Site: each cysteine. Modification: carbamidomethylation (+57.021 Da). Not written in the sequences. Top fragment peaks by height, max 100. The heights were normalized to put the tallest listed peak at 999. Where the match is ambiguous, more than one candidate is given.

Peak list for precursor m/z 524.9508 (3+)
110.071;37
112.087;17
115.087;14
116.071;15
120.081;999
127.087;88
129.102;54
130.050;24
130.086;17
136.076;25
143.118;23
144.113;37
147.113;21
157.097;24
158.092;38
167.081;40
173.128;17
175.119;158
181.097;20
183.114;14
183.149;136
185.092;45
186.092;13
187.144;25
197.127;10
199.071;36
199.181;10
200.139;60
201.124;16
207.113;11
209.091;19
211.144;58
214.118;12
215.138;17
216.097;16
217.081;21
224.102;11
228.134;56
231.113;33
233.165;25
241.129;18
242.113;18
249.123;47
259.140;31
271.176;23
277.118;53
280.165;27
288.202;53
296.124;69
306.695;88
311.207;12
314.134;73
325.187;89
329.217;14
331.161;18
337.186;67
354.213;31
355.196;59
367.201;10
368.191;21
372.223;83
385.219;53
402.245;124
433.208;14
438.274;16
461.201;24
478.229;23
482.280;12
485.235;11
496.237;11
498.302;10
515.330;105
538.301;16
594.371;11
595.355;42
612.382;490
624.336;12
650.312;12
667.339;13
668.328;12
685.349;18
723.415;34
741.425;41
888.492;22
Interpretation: [Carbamyl]-KSLPSEFEPINLR, 75% / K[Carbamyl]SLPSEFEPINLR, 10%
Measured neutral mass: 1571.831 Da
Ions assigned (top candidate): {"112.087": "immonium R-17", "120.081": "immonium F", "144.113": "a(1)", "157.097": "int PS-28", "158.092": "y(1)-17", "167.081": "int PS-18", "173.128": "int SL-28", "175.119": "y(1)", "183.114": "int SL-18", "183.149": "int LP-28", "185.092": "int PS", "199.071": "int SE-18", "200.139": "int IN-28", "201.124": "int SL", "211.144": "int LP", "217.081": "int SE", "228.134": "int IN", "241.129": "b(2)-18", "242.113": "b(2)-17", "249.123": "int EF-28", "259.140": "b(2)", "271.176": "y(2)-17", "277.118": "int EF", "288.202": "y(2)", "296.124": "int PSE-18", "306.695": "y(5)^2", "314.134": "int PSE", "325.187": "int PIN", "354.213": "b(3)-18", "355.196": "b(3)-17", "372.223": "b(3)", "385.219": "y(3)-17", "402.245": "y(3)", "438.274": "int PINL", "461.201": "int PSEF", "498.302": "y(4)-17", "515.330": "y(4)", "538.301": "b(5)-18", "595.355": "y(5)-17", "612.382": "y(5)", "667.339": "b(6)-18", "668.328": "b(6)-17", "685.349": "b(6)", "723.415": "y(6)-18", "741.425": "y(6)", "888.492": "y(7)"}

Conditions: Protein cleavage by trypsin. Which fragmentation method? HCD.